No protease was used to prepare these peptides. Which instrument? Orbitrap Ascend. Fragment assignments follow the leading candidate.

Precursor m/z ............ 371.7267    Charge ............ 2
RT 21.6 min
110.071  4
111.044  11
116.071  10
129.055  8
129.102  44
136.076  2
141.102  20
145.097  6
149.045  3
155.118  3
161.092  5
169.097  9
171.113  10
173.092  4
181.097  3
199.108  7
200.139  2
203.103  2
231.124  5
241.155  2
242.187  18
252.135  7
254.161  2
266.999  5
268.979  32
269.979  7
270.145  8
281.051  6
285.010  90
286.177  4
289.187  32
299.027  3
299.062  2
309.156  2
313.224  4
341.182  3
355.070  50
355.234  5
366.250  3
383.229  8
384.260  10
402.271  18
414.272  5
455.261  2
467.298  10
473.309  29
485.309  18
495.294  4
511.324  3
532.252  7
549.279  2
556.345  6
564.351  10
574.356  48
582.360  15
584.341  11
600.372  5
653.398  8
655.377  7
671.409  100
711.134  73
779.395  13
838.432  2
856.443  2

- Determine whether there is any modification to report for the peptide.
  Modifications to report: none.

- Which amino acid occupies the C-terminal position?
  It is alanine (A).

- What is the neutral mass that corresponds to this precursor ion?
  From (m/z − 1.00728) × 2 we get 741.439 Da.

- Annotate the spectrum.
  a(2) 141.102
y(2) 161.092
b(2) 169.097
b(3)-H2O 252.135
b(3) 270.145
int TAI 286.177
y(3) 289.187
int AIK 313.224
b(4) 341.182
int PTAI 383.229
y(4)-H2O 384.260
y(4) 402.271
int TAIK 414.272
y(5) 473.309
int PTAIK 511.324
y(6)-H2O 556.345
b(6)-H2O 564.351
y(6) 574.356
b(6) 582.360
b(7) 653.398
y(7) 671.409

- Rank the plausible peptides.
    APTAIKAA, almost certain, 99%

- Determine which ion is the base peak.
  The peak at m/z 671.409 comes from y(7), that is, the last 7 residues (PTAIKAA), charge 1+.

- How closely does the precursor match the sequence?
  The deviation from the calculated m/z of 371.7265 is +0.5 ppm.